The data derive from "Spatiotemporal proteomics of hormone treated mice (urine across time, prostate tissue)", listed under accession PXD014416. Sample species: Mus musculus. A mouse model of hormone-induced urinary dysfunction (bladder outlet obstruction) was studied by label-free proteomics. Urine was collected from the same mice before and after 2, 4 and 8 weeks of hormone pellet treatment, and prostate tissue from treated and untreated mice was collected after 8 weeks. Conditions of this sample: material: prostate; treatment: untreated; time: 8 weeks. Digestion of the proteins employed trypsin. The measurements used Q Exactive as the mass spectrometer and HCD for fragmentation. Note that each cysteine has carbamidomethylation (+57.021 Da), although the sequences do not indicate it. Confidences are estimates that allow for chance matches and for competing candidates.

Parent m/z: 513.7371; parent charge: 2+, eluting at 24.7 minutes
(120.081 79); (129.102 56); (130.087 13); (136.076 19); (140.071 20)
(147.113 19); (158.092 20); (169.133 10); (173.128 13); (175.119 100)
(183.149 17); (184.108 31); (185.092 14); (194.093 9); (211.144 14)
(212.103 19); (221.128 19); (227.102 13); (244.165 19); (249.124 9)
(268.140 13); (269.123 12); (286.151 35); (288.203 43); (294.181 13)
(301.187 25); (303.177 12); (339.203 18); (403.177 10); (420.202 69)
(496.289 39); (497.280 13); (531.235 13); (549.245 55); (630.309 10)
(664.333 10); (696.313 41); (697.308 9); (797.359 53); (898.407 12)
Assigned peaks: 175.12 = y1 +R, 420.20 = y4 +GGM, 549.25 = y5 +E, 696.31 = y6 +F, 797.36 = y7 +T, 898.41 = y8 +T, 158.09 = y1-17, 403.18 = y4-17, 531.24 = y5-18, 212.10 = b2-18, 221.13 = internal TF-28, 249.12 = internal TF, 120.08 = imm(F)
Peptide candidates:
  QTTFEGGMR, probability 0.99
Modified residues: none
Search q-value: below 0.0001
Neutral mass: 1025.460 Da
Stretches of unproven order: G6-M8